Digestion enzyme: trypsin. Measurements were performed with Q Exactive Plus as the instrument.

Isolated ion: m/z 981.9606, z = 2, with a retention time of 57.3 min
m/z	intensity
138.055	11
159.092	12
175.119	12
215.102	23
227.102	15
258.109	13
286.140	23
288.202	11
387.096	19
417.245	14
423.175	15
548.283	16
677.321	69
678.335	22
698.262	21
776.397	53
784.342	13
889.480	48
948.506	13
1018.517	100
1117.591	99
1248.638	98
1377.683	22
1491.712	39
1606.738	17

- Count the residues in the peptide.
  17 residues.

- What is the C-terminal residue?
  That is arginine (R).

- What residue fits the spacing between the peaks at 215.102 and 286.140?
  With a residue mass of 71.037, alanine (A) matches the gap of 71.038.

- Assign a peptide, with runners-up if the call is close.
    VDAADNEMVELVEMEIR | high, 99%

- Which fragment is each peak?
  y1 at 175.119 | b2 at 215.102 | internal DAA at 258.109 | b3 at 286.140 | y2 at 288.202 | y3 at 417.245 | y4 at 548.283 | y5 at 677.321 | b7-NH3 at 698.262 | y6 at 776.397 | y7 at 889.480 | y8 at 1018.517 | y9 at 1117.591 | y10 at 1248.638 | y11 at 1377.683 | y12 at 1491.712 | y13 at 1606.738

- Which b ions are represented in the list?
  b2 and b3.

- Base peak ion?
  The ion at m/z 1018.517 is y8, corresponding to the last 8 residues (ELVEMEIR), charge 1+.

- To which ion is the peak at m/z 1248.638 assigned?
  The peak at m/z 1248.638 is the ion y10, which here means the last 10 residues (MVELVEMEIR), charge 1+.

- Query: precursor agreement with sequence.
  By calculation the m/z is 981.9610, which means an error of -0.4 ppm.